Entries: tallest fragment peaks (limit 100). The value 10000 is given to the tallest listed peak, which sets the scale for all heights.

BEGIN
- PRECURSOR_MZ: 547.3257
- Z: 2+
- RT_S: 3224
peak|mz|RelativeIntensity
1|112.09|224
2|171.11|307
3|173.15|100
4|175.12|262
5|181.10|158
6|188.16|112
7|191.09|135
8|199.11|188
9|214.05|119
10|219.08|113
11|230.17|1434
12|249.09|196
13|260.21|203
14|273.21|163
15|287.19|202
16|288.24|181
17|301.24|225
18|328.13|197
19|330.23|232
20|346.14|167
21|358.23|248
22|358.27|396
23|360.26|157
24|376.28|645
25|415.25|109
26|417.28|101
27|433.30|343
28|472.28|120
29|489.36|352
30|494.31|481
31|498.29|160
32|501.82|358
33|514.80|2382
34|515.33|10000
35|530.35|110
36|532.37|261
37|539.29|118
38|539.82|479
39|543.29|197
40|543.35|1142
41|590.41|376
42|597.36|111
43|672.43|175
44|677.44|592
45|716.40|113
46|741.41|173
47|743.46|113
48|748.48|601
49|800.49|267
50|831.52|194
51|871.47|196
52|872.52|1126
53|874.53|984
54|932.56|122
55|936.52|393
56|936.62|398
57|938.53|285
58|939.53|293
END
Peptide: (tmt)-GAGM(ox)VGK(tmt)
ID confidence: 99%
Modified residues: a TMT 6/10/11-plex tag on the N-terminus, oxidation on M4 and a TMT 6/10/11-plex tag on K7; Molecular formula: C41[13C]8H86N10[15N]2O13S; Mass error: +0.1 ppm; Bonds covered: 6 of 6; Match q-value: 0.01; Observed mass: 1092.637 Da
Interpreted peaks: intact tag = 230.17, b1 = 287.19, a2 = 330.23, b2 = 358.23, y1-18 = 358.27, y1 = 376.28, b3 = 415.25, y2 = 433.30, b4-64 = 498.29, precursor-64^2+ = 515.33, y3 = 532.37, b5-64 = 597.36, y5-64 = 672.43, y6-64 = 743.46

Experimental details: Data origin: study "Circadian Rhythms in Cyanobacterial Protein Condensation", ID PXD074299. Derived from Synechococcus elongatus PCC 7942 = FACHB-805. Experimental condition: strain: PCC 7942; time: dusk; extract: insoluble pellet fraction. For digestion, trypsin was used. Peptides were fragmented with HCD and the spectra were recorded on Orbitrap Fusion Lumos.